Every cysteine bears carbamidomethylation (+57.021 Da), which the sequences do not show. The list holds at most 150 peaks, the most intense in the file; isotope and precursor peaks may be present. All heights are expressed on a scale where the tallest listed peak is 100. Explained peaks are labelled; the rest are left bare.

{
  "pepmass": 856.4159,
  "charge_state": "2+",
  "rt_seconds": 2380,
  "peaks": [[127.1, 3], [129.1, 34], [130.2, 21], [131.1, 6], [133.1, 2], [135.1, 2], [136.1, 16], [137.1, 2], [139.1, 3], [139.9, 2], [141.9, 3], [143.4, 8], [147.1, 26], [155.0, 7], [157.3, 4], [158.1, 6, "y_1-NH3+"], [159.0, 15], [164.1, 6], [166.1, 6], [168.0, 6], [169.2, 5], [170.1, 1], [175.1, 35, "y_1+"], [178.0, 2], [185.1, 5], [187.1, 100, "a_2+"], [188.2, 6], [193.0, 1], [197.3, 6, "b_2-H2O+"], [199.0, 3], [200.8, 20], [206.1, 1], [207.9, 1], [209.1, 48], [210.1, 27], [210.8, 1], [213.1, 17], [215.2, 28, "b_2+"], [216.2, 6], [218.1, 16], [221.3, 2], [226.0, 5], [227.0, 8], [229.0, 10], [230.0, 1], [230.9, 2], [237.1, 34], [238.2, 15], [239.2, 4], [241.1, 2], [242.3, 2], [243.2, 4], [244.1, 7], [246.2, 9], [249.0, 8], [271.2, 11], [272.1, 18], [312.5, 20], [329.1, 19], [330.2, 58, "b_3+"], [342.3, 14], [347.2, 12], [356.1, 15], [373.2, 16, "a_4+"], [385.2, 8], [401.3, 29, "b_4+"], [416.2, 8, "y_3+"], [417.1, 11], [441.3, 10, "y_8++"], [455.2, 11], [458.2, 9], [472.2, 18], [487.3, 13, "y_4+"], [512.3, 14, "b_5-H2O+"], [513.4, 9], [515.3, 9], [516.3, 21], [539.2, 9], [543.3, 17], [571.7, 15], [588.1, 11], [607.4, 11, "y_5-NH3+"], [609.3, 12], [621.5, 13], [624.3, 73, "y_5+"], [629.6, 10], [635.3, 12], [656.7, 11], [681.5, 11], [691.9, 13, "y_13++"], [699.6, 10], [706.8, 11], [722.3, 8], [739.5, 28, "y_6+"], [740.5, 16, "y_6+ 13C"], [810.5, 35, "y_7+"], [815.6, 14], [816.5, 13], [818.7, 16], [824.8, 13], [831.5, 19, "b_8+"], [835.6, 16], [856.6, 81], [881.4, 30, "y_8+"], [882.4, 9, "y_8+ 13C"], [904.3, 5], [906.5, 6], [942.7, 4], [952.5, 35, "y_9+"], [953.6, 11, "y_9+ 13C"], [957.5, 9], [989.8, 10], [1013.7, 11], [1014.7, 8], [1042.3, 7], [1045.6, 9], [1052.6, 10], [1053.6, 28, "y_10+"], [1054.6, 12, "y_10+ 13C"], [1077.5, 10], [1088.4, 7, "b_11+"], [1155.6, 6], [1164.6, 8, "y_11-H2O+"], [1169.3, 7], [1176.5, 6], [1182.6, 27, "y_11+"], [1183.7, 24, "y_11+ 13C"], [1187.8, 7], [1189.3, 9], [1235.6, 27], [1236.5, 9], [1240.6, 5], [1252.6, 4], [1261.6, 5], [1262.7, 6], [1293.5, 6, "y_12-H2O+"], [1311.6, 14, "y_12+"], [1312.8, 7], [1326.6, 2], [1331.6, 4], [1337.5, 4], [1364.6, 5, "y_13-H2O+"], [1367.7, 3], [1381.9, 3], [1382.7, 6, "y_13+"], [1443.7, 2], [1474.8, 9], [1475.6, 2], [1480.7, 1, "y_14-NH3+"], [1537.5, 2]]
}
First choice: TLDAEETAAADHALQR (0.99)
Monoisotopic mass: 1710.8173 Da
Intensity explained: 39%
Species: Mycolicibacterium smegmatis
Residues the ladder does not order: T1-L2, L14-Q15

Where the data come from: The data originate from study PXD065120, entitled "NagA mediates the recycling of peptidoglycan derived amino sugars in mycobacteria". Organism: Mycolicibacterium smegmatis. Sample details: material: whole cells; medium: Middlebrook 7H9; time: mid-exponential phase (OD600 0.8); genotype: wild type. The peptides come from proteins digested with trypsin. Spectra were acquired on Orbitrap Fusion. MS2 resolution: low (0.5 m/z tolerance).